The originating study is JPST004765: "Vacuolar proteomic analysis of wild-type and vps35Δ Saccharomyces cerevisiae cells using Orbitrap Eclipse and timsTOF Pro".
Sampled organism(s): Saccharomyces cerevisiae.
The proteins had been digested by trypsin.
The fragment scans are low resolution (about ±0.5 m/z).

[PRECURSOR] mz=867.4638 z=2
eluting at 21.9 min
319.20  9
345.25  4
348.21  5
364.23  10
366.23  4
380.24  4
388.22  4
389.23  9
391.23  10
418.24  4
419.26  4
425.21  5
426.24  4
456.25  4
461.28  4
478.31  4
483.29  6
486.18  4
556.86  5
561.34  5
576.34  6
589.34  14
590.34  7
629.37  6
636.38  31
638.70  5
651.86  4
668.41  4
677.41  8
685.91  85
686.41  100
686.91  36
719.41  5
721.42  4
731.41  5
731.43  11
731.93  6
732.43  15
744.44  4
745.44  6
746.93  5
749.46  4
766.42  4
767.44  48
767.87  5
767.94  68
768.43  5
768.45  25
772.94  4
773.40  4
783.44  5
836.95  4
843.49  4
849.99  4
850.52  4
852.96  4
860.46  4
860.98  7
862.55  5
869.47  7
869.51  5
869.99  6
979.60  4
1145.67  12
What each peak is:
ion	m/z
y5	636.38
y6	749.46
y7	862.55
y10	1145.67
y12++	685.91
y13++	767.44
b3	364.23
b4	461.28
b5	589.34
b6	686.41
y6-H2O	731.43
y6-NH3	732.43
b6-H2O	668.41
b5 isotope	590.34
Top candidate: TVYPQPADLLGIYQR, firm
Formula: C80H124N20O23
Precursor error: -1.0 ppm
Intensity explained: 49%
Bonds covered: 8 of 14
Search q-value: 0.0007
Source protein: Mitochondrial import receptor subunit TOM20 (TOM20, P35180)
Species: Saccharomyces cerevisiae
Precursor neutral mass: 1732.913 Da
Specificity: one end was not made by the enzyme